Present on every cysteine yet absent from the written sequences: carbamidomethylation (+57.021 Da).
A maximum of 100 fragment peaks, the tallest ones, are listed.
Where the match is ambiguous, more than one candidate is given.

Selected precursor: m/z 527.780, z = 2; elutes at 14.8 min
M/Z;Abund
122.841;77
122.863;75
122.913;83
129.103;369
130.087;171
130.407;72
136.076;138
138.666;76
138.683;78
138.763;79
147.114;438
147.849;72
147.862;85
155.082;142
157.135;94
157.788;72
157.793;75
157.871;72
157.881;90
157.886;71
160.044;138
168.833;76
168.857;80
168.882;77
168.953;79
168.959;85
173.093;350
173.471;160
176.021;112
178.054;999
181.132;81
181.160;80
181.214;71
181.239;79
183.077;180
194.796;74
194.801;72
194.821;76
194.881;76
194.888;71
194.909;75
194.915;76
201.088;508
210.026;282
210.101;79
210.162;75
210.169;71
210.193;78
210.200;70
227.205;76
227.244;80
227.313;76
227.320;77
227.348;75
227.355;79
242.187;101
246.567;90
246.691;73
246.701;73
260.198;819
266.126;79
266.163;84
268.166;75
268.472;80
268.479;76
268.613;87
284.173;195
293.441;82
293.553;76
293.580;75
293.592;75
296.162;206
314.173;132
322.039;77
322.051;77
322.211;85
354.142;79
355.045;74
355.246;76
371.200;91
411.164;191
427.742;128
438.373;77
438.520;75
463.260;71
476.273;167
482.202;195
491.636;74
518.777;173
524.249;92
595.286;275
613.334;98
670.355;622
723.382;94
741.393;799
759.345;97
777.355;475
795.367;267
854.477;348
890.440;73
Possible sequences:
* EALAGHTDIK (prob. 0.99)
Intensity explained: 48% | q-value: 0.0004
Annotated peaks: 129.103 y1-H2O | 130.087 y1-NH3 | 147.114 y1 | 173.093 a2 | 183.077 b2-H2O | 201.088 b2 | 242.187 y2-H2O | 260.198 y2 | 266.126 int(AGH) | 296.162 b3-H2O | 314.173 b3 | 354.142 int(HTD) | 371.200 y7++ | 411.164 int(GHTD) | 427.742 y8++ | 463.260 y9++ | 476.273 y4 | 518.777 prec-H2O++ | 613.334 y5 | 670.355 y6 | 723.382 y7-H2O | 741.393 y7 | 777.355 b8-H2O | 795.367 b8 | 854.477 y8 | 890.440 b9-H2O

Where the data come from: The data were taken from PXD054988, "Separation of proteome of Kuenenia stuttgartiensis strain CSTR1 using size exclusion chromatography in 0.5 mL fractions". The biological material was derived from Candidatus Kuenenia stuttgartensis. Sample conditions: run type: fraction series; strain: CSTR1; material: cell extract; extract: size exclusion fraction F4 (0.5 mL); fraction: F4. Cleaved with trypsin. MS/MS on Orbitrap Fusion, fragmentation by HCD.